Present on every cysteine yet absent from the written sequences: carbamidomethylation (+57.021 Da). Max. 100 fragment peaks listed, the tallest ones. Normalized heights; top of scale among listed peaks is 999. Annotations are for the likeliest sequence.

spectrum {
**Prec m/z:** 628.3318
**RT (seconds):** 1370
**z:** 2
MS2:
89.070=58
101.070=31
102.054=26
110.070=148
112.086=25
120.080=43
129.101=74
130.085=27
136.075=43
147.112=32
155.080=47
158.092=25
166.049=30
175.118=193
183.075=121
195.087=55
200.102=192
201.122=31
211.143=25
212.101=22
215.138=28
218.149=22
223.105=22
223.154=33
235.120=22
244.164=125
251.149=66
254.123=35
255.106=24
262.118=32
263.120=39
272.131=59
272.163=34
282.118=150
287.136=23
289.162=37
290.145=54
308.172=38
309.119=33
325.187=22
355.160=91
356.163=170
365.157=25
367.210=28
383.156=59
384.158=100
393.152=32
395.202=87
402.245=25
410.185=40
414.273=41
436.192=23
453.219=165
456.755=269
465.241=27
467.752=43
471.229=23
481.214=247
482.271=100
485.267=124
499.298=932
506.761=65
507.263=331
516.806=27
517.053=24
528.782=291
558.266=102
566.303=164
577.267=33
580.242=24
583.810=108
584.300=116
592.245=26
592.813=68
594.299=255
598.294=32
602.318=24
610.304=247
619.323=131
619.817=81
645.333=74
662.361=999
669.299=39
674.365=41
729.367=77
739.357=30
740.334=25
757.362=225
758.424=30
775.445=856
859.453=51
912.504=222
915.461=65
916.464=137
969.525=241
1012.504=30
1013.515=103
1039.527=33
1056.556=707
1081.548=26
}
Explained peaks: 175.12 y1 +R, 289.16 y2 +N, 402.25 y3 +L, 499.30 y4 +P, 662.36 y5 +Y, 775.45 y6 +L, 912.50 y7 +H, 456.76 y7²⁺, 969.53 y8 +G, 485.27 y8²⁺, 1056.56 y9 +S, 528.78 y9²⁺, 592.81 y10²⁺ +Q, 200.10 b2 +AQ, 287.14 b3 +S, 481.21 b5 +GH, 594.30 b6 +L, 757.36 b7 +Y, 1081.55 b10 +PLN, 158.09 y1-NH3, 482.27 y4-NH3, 645.33 y5-NH3, 758.42 y6-NH3, 1039.53 y9-NH3, 583.81 y10-H2O²⁺, 584.30 y10-NH3²⁺, 183.08 b2-NH3, 577.27 b6-NH3, 739.36 b7-H2O, 740.33 b7-NH3, 453.22 a5, 566.30 a6, 729.37 a7, 619.32 p-H2O²⁺, 619.82 p-NH3²⁺, 195.09 internal-GH, 211.14 internal-PL, 223.15 internal-HL-CO, 251.15 internal-HL, 282.12 internal-SGH, 308.17 internal-GHL, 325.19 internal-PLN, 395.20 internal-SGHL, 101.07 immonium Q, 110.07 immonium H, 112.09 immonium R-NH3, 136.08 immonium Y
Proposed sequence: AQSGHLYPLNR
Confidence: 99%
Also possible: -
Mods: none
Molecular formula: C55H86N18O16
Precursor mass error: +1.7 ppm
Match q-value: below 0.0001
From protein: FACT complex subunit SSRP1 (SSRP1, A0A125YVQ6)
Residues: 373-383
Taxon: Toxoplasma gondii
Observed mass: 1254.649 Da

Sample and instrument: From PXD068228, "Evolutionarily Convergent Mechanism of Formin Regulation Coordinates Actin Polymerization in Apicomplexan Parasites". The sample material stems from Toxoplasma gondii ME49. Experimental condition: strain: ME49; extract: in-gel tryptic digest. The sample was digested using trypsin. Spectra from Orbitrap Eclipse.